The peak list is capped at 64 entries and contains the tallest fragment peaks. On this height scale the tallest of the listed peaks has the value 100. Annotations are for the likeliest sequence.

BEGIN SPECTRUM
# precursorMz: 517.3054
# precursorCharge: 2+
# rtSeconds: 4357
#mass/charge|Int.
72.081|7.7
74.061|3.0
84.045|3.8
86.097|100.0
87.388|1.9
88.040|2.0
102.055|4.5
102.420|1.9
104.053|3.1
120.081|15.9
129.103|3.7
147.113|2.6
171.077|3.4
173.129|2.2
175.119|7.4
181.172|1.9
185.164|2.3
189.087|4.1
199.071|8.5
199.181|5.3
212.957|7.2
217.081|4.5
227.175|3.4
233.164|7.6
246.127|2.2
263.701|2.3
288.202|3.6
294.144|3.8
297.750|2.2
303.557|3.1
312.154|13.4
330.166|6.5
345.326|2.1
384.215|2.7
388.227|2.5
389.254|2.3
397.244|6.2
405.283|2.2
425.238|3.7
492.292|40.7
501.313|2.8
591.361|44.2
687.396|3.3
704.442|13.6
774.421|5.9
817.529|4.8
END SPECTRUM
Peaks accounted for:
- y1 +R, 175.119
- y2 +I, 288.202
- y4 +GF, 492.292
- y5 +V, 591.361
- y6 +I, 704.442
- y7 +L, 817.529
- b2 +ES, 217.081
- b3 +L, 330.166
- b2-H2O, 199.071
- b3-H2O, 312.154
- b4-H2O, 425.238
- a1, 102.055
- a2, 189.087
- int LI-CO, 199.181
- int LI, 227.175
- Imm-V, 72.081
- Imm-E-H2O, 84.045
- Imm-L/I, 86.097
- Imm-F, 120.081
Top candidate: ESLIVGFIR [high, 99%]
Modifications: none
Elemental formula: C48H80N12O13
Theoretical neutral mass: 1032.5968 Da
Precursor mass error: -0.5 ppm
Cleavages seen: 6 of 8
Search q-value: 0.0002
Protein match: Vacuolar protein sorting-associated protein 51 homolog (VPS51, A6QQ47)
Residues: 490-498
Species: Bos taurus

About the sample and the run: The sample was sourced from Bos taurus. Sample conditions: strain: German Holstein; material: kidney cortex and medulla; medium: total mixed ration, 15% crude protein. Proteolytic enzyme: trypsin. Which instrument? Q Exactive HF.